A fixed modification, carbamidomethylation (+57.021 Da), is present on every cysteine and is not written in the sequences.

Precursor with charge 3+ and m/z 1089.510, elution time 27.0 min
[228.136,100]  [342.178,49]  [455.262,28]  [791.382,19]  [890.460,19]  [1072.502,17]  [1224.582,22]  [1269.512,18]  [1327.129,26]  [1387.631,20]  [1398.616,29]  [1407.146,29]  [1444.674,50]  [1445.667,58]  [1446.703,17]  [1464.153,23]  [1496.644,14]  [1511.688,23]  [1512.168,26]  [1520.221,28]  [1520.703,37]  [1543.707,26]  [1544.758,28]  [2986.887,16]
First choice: VQNLCGDDTADHAVNIVGYGNYVNSEGEKK [probable, 90%]
Formula: C137H212N40O51S; Cleavages seen: 9 of 29; Observed mass: 3265.508 Da; Order taken from the database: V1-Q2, C5-V14, N15-V17, G20-Y22, N24-K30
What each peak is:
| m/z | ion |
|---|---|
| 791.382 | y7 |
| 890.460 | y8 |
| 1224.582 | y11 |
| 1387.631 | y12 |
| 1444.674 | y13 |
| 228.136 | b2 |
| 342.178 | b3 |
| 455.262 | b4 |
| 1496.644 | b14 |
| 1511.688 | y28-NH3^2 |
| 1445.667 | y13 M+1 |

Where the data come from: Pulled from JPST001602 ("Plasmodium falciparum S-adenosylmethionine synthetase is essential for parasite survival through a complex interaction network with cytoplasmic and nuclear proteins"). Conditions of this sample: organism: Plasmodium falciparum; strain: NF54; extract: streptavidin pull-down of biotinylated proteins; method: nanoLC-MS/MS Orbitrap Exploris 480 DDA positive mode. Proteins were cut into peptides with trypsin. Dissociation method: HCD.